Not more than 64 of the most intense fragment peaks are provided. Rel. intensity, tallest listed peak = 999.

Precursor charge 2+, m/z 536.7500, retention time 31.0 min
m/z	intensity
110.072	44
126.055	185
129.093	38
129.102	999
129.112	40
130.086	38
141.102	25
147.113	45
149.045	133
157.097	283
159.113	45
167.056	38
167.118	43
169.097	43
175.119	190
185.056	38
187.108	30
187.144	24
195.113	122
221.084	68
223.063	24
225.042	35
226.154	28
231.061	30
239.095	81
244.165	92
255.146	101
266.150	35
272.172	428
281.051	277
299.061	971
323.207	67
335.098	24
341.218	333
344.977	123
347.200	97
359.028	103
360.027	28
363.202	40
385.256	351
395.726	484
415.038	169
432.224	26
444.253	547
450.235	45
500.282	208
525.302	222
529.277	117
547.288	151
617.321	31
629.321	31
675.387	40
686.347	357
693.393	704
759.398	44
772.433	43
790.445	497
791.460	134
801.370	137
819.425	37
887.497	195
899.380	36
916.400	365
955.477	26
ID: GVDDGEDIPR (prob. 0.70); GVDN(+0.98)GEDIPR (prob. 0.20)
Labelled peaks for the first candidate:
- a2, 129.10
- immonium R, 129.11
- b2, 157.10
- y1, 175.12
- y2-NH3, 255.15
- y2, 272.17
- y3, 385.26
- y4, 500.28
- y5, 629.32
- y6, 686.35
- y7, 801.37
- y8-NH3, 899.38
- y8, 916.40

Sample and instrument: The sample was sourced from Homo sapiens. Peptides were generated by digestion with trypsin. Peptides were fragmented with HCD.